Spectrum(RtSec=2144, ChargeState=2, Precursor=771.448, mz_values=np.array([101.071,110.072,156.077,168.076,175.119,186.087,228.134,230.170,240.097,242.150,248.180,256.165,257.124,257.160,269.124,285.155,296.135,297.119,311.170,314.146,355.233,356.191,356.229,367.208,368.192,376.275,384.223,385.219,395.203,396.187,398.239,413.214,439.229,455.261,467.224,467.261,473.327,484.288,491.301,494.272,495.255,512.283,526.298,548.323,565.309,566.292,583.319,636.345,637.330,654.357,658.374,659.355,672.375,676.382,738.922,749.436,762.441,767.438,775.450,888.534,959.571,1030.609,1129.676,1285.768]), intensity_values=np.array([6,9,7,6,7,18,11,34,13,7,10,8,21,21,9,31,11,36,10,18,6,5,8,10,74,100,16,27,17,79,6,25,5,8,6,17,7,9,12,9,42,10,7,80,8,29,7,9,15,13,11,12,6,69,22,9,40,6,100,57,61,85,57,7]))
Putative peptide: QGAGVVAAIVQGDK(+229.16), 99%
Modified residues: a TMT 6/10/11-plex tag on K14 | Formula: C64[13C]4H117N18[15N]O21 | Matched intensity: 82% | Source protein: HPF/RaiA family ribosome-associated protein (DQK91_18340, A0A6P1ZBH0) | Protein positions: 161-174 | Observed mass: 1540.881 Da
Ion assignments:
a1	101.071
b2-H2O	168.076
b2	186.087
internal-VQ	228.134
cleaved tag	230.170
b3-NH3	240.097
internal-VAA	242.150
internal-GVV	256.165
b3	257.124
internal-VQG	285.155
b4-H2O	296.135
b4-NH3	297.119
b4	314.146
internal-VAAI	355.233
y1	376.275
a5	385.219
b5-H2O	395.203
b5-NH3	396.187
internal-IVQG	398.239
b5	413.214
a6	484.288
y2	491.301
b6-H2O	494.272
b6-NH3	495.255
b6	512.283
y3	548.323
b7-H2O	565.309
b7-NH3	566.292
b7	583.319
b8-H2O	636.345
b8-NH3	637.330
b8	654.357
y4-H2O	658.374
y4-NH3	659.355
y4	676.382
b9-H2O	749.436
precursor-H2O 2+	762.441
b9	767.438
y5	775.450
y6	888.534
y7	959.571
y8	1030.609
y9	1129.676
y11	1285.768

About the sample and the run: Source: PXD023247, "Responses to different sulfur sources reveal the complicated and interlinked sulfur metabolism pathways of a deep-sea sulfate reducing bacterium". The material is from Oceanidesulfovibrio marinus. Recorded for this sample: run type: fraction series; strain: CS1; material: cells. Digested with trypsin. Acquired on Q Exactive Plus with HCD.